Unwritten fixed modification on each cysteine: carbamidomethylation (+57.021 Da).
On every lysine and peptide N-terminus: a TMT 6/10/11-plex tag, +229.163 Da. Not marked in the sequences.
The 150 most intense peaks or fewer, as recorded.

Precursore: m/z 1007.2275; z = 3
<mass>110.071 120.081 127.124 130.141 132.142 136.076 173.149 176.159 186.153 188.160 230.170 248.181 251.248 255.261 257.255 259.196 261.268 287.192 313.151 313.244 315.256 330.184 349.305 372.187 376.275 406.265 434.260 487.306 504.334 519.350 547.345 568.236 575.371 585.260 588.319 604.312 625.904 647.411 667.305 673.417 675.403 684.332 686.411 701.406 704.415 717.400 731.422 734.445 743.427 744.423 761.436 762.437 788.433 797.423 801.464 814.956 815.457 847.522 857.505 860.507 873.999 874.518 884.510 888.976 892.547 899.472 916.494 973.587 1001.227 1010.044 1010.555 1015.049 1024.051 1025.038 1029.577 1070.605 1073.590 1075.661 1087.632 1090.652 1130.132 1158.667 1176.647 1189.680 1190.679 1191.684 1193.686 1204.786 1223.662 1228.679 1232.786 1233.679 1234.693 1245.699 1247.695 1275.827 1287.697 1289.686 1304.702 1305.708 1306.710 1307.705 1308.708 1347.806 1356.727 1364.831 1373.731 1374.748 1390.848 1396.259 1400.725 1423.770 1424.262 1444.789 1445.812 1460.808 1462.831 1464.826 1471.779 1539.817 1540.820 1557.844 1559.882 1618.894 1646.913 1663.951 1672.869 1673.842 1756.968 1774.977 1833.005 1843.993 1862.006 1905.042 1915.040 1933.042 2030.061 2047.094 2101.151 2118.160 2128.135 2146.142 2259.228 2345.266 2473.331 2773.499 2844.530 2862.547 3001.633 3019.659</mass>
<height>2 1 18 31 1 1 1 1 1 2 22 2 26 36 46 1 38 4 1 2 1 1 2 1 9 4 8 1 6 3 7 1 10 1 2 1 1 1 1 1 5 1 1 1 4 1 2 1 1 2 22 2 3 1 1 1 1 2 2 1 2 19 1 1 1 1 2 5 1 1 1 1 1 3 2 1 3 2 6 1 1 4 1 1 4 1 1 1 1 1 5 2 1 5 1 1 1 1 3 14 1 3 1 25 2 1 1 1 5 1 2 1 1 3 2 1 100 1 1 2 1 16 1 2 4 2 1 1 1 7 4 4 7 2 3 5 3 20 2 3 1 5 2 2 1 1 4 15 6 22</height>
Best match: GFIQSLKDDPSQSANVLGEAQK
P(correct): 99%
Lower-ranked matches: none in contention
Modifications: only the fixed ones; Precursor mass error: +0.4 ppm; Cleavages seen: 19 of 21; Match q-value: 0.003; Termini: one end was not made by the enzyme
Annotation: 120.081 (immonium F) | 127.124 (reporter ion) | 130.141 (reporter ion) | 230.170 (whole tag) | 259.196 (a1) | 287.192 (b1) | 313.151 (internal-PSQ) | 372.187 (internal-SANV) | 376.275 (y1) | 406.265 (a2) | 434.260 (b2) | 504.334 (y2) | 519.350 (a3) | 547.345 (b3) | 575.371 (y3) | 585.260 (internal-PSQSAN) | 588.319 (internal-KDD) | 647.411 (a4) | 675.403 (b4) | 701.406 (internal-LKDD) | 704.415 (y4) | 743.427 (y5-H2O) | 744.423 (b5-H2O) | 761.436 (y5) | 762.437 (y5 isotope) | 814.956 (b11-H2O 2+) | 815.457 (b11-H2O 2+ isotope) | 857.505 (b6-H2O) | 874.518 (y6) | 973.587 (y7) | 1001.227 (p-H2O 3+) | 1015.049 (b15-H2O 2+) | 1024.051 (b15 2+) | 1070.605 (y8-NH3) | 1073.590 (b16 2+) | 1087.632 (y8) | 1130.132 (b17 2+) | 1158.667 (y9) | 1204.786 (a7) | 1228.679 (y10-NH3) | 1232.786 (b7) | 1245.699 (y10) | 1347.806 (b8) | 1356.727 (y11-NH3) | 1445.812 (b9-NH3) | 1462.831 (b9) | 1557.844 (y13) | 1559.882 (b10) | 1646.913 (b11) | 1672.869 (y14) | 1756.968 (b12-H2O) | 1774.977 (b12) | 1843.993 (b13-H2O) | 1862.006 (b13) | 1905.042 (a14) | 1915.040 (b14-H2O) | 1933.042 (b14) | 2030.061 (b15-NH3) | 2047.094 (b15) | 2118.160 (a16) | 2128.135 (b16-H2O) | 2146.142 (b16) | 2259.228 (b17) | 2345.266 (y18) | 2473.331 (y19) | 3019.659 (p)

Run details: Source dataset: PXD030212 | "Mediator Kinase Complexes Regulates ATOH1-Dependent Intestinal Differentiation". Sample species: Mus musculus. Sample details: material: small intestinal organoids. For digestion, trypsin was used. The measurements were made on Orbitrap Exploris 480.